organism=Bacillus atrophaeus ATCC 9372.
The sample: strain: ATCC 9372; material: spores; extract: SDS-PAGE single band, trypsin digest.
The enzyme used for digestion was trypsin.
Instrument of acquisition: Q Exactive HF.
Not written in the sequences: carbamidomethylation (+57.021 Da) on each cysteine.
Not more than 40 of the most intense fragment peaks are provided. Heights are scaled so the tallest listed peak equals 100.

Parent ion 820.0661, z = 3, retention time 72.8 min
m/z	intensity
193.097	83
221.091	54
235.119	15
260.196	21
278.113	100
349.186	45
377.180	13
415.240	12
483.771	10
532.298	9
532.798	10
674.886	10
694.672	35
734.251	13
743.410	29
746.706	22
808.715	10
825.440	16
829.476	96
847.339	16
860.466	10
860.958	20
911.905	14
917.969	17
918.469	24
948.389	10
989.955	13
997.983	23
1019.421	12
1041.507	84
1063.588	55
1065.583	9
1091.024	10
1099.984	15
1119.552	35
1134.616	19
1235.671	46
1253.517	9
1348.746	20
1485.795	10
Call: GYGVSCDAYHITAPHPNSTGIIK [99%]
Elemental formula: C108H164N30O34S
Error: +0.7 ppm
Matched intensity: 85%
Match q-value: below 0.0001
From protein: 3-oxoacyl-(Acyl-carrier-protein) synthase 2 (BATR1942_00925, A0ABM5LTI8)
Protein positions: 246-268
Taxon: Bacillus atrophaeus
Measured neutral mass: 2457.176 Da
Order not fixed by the main ion series: G1-Y2, A8-Y9, P16-I21, I22-K23
Identified fragments:
193.097  a(2)
221.091  b(2)
235.119  int. PH
260.196  y(2)
278.113  b(3)
349.186  a(4)
377.180  b(4)
415.240  y(8)²⁺
483.771  y(9)²⁺
532.298  y(10)²⁺
532.798  y(10)²⁺ 13C
674.886  y(13)²⁺
743.410  y(14)²⁺
746.706  y(21)³⁺
829.476  y(8)
860.466  y(16)²⁺
911.905  b(17)-H2O²⁺
917.969  y(17)²⁺
918.469  y(17)²⁺ 13C
997.983  y(18)²⁺
1041.507  y(19)²⁺
1063.588  y(10)
1091.024  y(20)²⁺
1099.984  b(21)²⁺
1119.552  y(21)²⁺
1134.616  y(11)
1235.671  y(12)
1348.746  y(13)
1485.795  y(14)